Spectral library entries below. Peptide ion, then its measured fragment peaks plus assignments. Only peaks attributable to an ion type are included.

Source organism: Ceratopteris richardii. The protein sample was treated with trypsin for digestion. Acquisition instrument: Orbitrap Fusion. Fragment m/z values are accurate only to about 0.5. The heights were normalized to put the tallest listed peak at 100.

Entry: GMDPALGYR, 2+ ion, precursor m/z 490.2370
189.1|11[b_2]  304.2|37[b_3]  378.3|13[y_3-NH3]  395.1|27[y_3]  396.3|40[y_7^2]
472.4|31[b_5]  473.3|11[b_5 isotope]  481.0|100[precursor-H2O^2]  585.3|20[b_6]  676.4|79[y_6]
677.4|27[y_6 isotope]  791.5|54[y_7]  792.4|17[y_7 isotope]
Probability: 95%